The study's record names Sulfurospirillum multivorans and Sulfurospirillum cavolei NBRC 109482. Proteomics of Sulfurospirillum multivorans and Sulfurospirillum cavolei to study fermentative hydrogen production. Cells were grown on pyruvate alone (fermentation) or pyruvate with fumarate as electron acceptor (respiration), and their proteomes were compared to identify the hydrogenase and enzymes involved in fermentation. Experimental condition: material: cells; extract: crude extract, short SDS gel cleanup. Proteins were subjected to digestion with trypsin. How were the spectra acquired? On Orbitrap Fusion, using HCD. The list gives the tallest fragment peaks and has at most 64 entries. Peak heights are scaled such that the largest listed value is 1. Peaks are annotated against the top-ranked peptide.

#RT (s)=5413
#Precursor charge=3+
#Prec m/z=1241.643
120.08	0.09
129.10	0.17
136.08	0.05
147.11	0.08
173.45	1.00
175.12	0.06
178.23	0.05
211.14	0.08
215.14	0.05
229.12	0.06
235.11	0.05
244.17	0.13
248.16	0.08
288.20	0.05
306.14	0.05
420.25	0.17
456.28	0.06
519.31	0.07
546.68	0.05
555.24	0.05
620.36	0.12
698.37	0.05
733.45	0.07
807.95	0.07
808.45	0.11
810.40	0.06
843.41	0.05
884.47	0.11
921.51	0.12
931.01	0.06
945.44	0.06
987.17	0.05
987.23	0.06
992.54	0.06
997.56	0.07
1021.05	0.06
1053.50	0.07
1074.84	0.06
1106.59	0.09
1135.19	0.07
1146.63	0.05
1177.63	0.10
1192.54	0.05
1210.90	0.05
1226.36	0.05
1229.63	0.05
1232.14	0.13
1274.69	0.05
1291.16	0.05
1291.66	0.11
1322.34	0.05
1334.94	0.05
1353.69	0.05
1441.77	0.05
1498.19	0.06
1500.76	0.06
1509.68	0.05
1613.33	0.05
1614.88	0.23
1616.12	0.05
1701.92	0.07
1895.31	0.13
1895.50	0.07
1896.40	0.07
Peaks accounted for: {"y1-H2O": 129.10, "Y immonium": 136.08, "y1": 147.11, "b2": 215.14, "y2": 248.16, "y4": 420.25, "y5": 519.31, "y6": 620.36, "b7-H2O": 698.37, "y7": 733.45, "y16²⁺": 807.95, "y16²⁺+i": 808.45, "b9-H2O": 884.47, "y9": 921.51, "y10": 992.54, "b10-H2O": 997.56, "y11": 1106.59, "y12": 1177.63, "y13": 1291.66, "y16": 1614.88, "y17": 1701.92}
Best candidate: TISAELTSVLNTGGENYIASSPIINANAGMITVTATK
Estimated confidence: 90%
Other possibilities: none
Elemental formula: C160H268N42O57S | Theoretical neutral mass: 3721.9084 Da | Share of listed intensity explained: 36% | Bonds covered: 14 of 36 | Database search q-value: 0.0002 | Neutral mass: 3721.907 Da | Order not fixed by the main ion series: T1-I2, S3-S20, P22-I24, G29-M30, T34-A35